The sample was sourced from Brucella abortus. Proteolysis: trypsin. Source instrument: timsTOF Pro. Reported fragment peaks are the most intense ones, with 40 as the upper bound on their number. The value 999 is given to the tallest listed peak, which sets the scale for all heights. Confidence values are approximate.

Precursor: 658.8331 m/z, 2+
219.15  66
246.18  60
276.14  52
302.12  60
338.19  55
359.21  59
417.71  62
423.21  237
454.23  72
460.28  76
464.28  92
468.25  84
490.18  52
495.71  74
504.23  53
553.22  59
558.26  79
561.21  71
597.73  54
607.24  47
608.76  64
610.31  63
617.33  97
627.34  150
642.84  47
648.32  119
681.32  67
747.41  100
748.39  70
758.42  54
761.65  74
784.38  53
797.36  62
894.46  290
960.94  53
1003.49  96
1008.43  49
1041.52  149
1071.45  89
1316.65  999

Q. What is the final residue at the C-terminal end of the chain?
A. Lysine, written K.

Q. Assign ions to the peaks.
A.
  246.18 y2 +VK
  648.32 y6
  894.46 y8 +FV
  1041.52 y9 +F
  276.14 b2 +M(ox)K
  423.21 b3 +F
  784.38 b6 +FVD
  359.21 b3-CH4SO
  1316.65 prec

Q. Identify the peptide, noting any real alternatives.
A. M(ox)KFFVDTADVK (0.99)

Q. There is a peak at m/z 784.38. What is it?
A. The annotation at m/z 784.38 is b6, which stands for the first 6 residues (MKFFVD), charge 1+.

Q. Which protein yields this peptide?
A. Probable transaldolase (tal, Q57B82), residues 1 to 11.

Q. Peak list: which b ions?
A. b2, b3 and b6.

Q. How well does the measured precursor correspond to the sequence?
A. The theoretical value, m/z 658.8314, yields a relative error of +2.6 ppm.